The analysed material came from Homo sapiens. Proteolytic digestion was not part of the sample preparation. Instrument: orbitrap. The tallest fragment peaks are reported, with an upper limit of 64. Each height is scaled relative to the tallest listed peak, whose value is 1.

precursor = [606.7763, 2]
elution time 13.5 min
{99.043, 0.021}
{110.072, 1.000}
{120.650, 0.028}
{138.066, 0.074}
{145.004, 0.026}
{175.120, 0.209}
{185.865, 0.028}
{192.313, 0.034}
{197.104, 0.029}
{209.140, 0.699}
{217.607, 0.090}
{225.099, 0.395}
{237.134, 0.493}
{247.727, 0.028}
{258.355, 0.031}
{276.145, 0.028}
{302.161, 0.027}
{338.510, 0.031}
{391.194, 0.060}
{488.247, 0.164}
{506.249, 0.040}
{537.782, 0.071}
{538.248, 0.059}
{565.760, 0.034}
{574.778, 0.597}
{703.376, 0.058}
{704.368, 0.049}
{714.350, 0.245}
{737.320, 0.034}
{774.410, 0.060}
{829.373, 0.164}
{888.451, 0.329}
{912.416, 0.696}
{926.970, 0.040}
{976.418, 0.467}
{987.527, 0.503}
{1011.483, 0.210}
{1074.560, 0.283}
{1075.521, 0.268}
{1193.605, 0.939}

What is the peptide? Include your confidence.
HVM(+15.99)DSHVSER
Conf.: 99%
Other candidates: n/a

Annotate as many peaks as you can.
110.072 -> imm H, 175.120 -> y1, 209.140 -> a2, 237.134 -> b2, 391.194 -> y3, 506.249 -> y9-CH4SO(2+), 538.248 -> y9(2+), 574.778 -> precursor-CH4SO(2+), 714.350 -> y6, 829.373 -> y7, 912.416 -> y8-CH4SO, 976.418 -> y8, 1011.483 -> y9-CH4SO
Another precursor seems to contribute: HSVNASKPSER, charge 2, m/z 606.31; its peaks: 225.099 -> b2, 488.247 -> y4, 703.376 -> y6, 774.410 -> y7, 888.451 -> y8, 987.527 -> y9, 1074.560 -> y10